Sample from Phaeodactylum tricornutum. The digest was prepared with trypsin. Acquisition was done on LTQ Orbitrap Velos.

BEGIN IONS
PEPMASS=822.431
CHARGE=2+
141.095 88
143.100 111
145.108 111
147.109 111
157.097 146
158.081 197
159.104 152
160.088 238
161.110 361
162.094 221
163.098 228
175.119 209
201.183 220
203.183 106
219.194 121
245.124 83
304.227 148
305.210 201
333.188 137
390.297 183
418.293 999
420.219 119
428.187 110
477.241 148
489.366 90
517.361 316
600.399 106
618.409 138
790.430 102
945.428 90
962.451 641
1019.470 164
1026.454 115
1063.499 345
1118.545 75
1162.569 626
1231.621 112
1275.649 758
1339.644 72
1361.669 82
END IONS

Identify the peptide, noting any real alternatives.
1) (itraq8)-LVTPSSTSM(ox)SASR - almost certain

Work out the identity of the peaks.
y(1) = 175.119; y(3) = 333.188; y(4) = 420.219; y(10) = 1026.454; b(1) = 418.293; b(2) = 517.361; b(3) = 618.409; y(2)-NH3 = 245.124; y(10)-CH4SO = 962.451; y(11)-CH4SO = 1063.499; y(12)-CH4SO = 1162.569; b(3)-H2O = 600.399; a(1) = 390.297; a(2) = 489.366; parent-CH4SO++ = 790.430; tag ion = 305.210

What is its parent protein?
Uncharacterized protein (PHATRDRAFT_50175, B7GD72), residues 469 to 481.